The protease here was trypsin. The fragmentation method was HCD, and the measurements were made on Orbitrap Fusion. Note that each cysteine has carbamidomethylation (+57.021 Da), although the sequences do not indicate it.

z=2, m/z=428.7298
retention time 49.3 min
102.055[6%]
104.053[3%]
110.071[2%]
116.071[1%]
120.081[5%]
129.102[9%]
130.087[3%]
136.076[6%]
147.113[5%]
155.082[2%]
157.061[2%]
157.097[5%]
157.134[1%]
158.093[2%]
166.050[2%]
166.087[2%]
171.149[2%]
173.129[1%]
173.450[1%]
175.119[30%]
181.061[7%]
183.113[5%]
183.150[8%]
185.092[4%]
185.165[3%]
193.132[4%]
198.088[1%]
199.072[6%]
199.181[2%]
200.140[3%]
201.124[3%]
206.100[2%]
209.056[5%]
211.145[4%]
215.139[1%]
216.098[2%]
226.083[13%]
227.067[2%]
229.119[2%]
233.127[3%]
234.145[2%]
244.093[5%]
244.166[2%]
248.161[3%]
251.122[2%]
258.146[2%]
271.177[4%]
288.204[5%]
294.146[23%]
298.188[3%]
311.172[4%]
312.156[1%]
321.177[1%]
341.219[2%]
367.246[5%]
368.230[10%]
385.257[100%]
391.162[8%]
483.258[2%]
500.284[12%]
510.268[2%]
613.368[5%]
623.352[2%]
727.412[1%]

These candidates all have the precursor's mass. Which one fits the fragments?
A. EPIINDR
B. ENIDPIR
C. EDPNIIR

The peptide is ENIDPIR (B).

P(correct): 0.99
Fragment annotation: y1 +R (175.119), y2 +I (288.204), y3 +P (385.257), y4 +D (500.284), y5 +I (613.368), y6 +N (727.412), b2 +EN (244.093), y1-17 (158.093), y2-17 (271.177), y3-18 (367.246), y3-17 (368.230), y4-17 (483.258), b2-18 (226.083), b2-17 (227.067), a1 (102.055), a2 (216.098), internal PI-28 (183.150), internal ID-28 (201.124), internal PI (211.145), internal ID (229.119)